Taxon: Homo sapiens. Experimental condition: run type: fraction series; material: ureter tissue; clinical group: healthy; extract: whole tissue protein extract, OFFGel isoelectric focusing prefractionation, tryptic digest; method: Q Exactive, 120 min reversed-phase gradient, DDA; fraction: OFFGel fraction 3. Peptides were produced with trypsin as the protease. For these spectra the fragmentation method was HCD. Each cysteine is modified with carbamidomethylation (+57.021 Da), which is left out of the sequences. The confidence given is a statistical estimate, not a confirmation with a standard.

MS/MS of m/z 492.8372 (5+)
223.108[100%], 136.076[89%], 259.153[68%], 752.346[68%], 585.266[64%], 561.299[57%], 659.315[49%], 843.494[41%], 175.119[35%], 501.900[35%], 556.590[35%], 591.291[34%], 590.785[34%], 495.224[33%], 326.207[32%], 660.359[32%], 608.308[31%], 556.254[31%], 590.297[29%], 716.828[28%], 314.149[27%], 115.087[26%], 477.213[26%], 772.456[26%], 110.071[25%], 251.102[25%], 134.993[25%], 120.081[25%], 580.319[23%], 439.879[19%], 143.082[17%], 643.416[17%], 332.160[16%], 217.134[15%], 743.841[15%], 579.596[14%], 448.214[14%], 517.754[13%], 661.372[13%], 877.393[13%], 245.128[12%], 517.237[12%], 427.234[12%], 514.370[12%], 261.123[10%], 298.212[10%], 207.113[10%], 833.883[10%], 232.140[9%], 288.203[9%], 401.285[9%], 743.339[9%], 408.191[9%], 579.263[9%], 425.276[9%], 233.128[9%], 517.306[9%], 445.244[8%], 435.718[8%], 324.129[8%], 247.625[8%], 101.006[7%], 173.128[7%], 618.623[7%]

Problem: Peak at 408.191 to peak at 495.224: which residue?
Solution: The step is 87.033; serine (S) has residue mass 87.032 and matches it.

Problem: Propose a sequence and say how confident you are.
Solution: YPFSIVSYADHFYHTDWRR (high)

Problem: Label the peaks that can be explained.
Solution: imm. H 110.071, imm. F 120.081, imm. Y 136.076, y1 175.119, int SY-28 223.108, a2 233.128, y5^3 245.128, int SY 251.102, y3^2 259.153, b2 261.123, int PFS-18 314.149, int ADH 324.129, int PFS 332.160, b3 408.191, y6^2 435.718, y9^3 439.879, int PFSI 445.244, b4-18 477.213, b4 495.224, y11^3 501.900, y12^3 556.254, y12^3 13C 556.590, y13^3 585.266, b5-18 590.297, y8^2 590.785, y8^2 13C 591.291, b5 608.308, y9^2 659.315, y10^2 716.828, y11-18^2 743.339, y11-17^2 743.841, y11^2 752.346, y12^2 833.883, y13^2 877.393